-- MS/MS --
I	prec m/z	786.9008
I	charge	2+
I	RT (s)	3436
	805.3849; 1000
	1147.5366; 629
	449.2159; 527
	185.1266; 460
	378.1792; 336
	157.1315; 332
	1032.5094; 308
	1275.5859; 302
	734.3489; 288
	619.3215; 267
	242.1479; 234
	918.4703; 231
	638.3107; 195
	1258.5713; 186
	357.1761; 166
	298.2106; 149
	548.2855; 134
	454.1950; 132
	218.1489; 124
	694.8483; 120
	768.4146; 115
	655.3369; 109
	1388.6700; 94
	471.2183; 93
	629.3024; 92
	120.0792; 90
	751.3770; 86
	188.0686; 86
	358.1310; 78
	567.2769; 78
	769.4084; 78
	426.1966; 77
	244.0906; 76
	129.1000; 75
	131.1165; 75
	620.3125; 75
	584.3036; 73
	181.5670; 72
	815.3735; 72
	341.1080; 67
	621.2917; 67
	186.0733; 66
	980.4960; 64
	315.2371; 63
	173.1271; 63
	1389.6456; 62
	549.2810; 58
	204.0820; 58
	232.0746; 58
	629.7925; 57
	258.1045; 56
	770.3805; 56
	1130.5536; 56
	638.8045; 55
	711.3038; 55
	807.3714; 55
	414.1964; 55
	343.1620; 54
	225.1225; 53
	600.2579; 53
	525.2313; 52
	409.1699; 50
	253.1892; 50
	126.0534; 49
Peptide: ALLQDNIADAVAC(+57.02)AK
Probability correct: 0.99
Mods: carbamidomethylation on C13
Formula: C66H113N19O23S
Theoretical neutral mass: 1571.7977 Da
Error: -6.8 ppm
Intensity explained: 76%
Cleavages seen: 13 of 14
Observed mass: 1571.787 Da
Residues the ladder does not order: A14-K15
Peak annotations:
m/z 805.3849: y8
m/z 1147.5366: y11
m/z 449.2159: y4
m/z 185.1266: b2
m/z 378.1792: y3
m/z 157.1315: a2
m/z 1032.5094: y10
m/z 1275.5859: y12
m/z 734.3489: y7
m/z 619.3215: y6
m/z 242.1479: int LQ
m/z 918.4703: y9
m/z 638.3107: y12^2
m/z 1258.5713: y12-NH3
m/z 357.1761: int LQD
m/z 298.2106: b3
m/z 548.2855: y5
m/z 218.1489: y2
m/z 694.8483: y13^2
m/z 768.4146: b7
m/z 655.3369: b6
m/z 1388.6700: y13
m/z 471.2183: int LQDN
m/z 629.3024: y12-H2O^2
m/z 751.3770: y14^2
m/z 244.0906: int QD
m/z 129.1000: y1-H2O
m/z 232.0746: int AC(+57.02)
m/z 629.7925: y12-NH3^2
m/z 414.1964: int DNIA
m/z 343.1620: int DNI

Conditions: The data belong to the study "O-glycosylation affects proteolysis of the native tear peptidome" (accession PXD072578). The sample derives from Homo sapiens. No protease step here; the peptides were measured undigested. Peptides were fragmented with HCD and the spectra were recorded on Orbitrap Eclipse.